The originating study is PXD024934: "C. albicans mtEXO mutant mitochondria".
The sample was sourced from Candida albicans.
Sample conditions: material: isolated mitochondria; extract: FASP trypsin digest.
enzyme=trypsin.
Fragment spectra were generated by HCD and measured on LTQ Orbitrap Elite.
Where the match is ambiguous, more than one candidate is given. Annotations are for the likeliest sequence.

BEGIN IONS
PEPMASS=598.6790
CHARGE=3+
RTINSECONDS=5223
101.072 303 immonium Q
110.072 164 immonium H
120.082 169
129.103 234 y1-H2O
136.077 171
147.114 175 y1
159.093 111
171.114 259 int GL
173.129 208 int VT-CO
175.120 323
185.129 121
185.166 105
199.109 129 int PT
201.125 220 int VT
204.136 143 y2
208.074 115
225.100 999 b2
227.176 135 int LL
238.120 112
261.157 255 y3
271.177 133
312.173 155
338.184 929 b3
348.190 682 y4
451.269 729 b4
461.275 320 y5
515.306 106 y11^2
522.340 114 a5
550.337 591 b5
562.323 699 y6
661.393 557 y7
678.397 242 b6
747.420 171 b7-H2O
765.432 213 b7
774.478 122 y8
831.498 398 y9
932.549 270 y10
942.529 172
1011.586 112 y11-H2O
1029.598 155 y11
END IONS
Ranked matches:
- SHLLVQSPTGLVTISGGK (high, 99%)
PTMs: none | Molecular formula: C79H136N22O25 | Precursor mass error: +5.8 ppm | Share of listed intensity explained: 85% | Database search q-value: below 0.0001 | Protein's organism: Candida albicans | Neutral mass: 1793.015 Da | Residues the ladder does not order: S1-H2